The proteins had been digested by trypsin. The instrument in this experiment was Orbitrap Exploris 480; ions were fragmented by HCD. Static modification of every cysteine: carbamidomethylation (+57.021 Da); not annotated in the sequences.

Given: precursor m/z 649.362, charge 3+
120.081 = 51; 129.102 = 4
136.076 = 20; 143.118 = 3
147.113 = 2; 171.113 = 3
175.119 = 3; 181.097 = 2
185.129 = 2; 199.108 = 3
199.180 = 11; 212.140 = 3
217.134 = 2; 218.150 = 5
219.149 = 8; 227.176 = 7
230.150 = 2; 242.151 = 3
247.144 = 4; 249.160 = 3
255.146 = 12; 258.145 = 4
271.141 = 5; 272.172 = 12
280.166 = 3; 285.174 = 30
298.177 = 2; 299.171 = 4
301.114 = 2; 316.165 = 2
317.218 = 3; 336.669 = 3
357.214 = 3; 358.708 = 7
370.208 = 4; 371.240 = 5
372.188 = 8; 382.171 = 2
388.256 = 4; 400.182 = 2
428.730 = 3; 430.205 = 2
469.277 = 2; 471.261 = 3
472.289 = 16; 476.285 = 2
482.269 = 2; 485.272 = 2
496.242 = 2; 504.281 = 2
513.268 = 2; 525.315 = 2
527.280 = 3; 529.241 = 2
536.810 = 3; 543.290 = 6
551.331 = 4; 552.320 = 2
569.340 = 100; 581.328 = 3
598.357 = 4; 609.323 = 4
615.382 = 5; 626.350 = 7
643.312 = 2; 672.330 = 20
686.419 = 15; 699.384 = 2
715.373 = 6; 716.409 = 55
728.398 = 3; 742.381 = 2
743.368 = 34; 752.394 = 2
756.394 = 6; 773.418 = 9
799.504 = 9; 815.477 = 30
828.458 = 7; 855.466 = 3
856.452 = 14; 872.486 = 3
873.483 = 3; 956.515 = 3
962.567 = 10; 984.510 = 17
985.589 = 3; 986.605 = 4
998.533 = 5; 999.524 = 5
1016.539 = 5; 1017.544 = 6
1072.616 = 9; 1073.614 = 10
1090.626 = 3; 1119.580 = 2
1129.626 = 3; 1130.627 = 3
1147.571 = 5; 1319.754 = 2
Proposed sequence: RGDTLEALQYLANLAVAK, very high
Mods: none
Molecular formula: C86H144N24O27
Calculated mass: 1945.0633 Da
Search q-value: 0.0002
Peak annotations:
  129.102 y1-H2O
  136.076 imm. Y
  147.113 y1
  218.150 y2
  242.151 AVA internal
  299.171 LAN internal
  317.218 y3
  336.669 b6 2+
  370.208 ANLA internal
  372.188 b7 2+
  388.256 y4
  428.730 b8 2+
  430.205 b4
  543.290 b5
  598.357 y6-NH3
  615.382 y6
  672.330 b6
  686.419 y7
  715.373 a7
  743.368 b7
  799.504 y8
  828.458 a8
  856.452 b8
  956.515 a9
  962.567 y9
  984.510 b9
  1090.626 y10
  1119.580 a10
  1147.571 b10
Likely also present: LLENGVFVSGIVFPTVPR, charge 3, m/z 648.70; its peaks: y1 175.119, b2 227.176, y2 272.172, y3 371.240, y4 472.289, b5 527.280, y5 569.340, b6 626.350, y6 716.409, b7 773.418, y7 815.477, b8 872.486, y9 985.589, b10 1016.539, y10 1072.616, b11 1129.626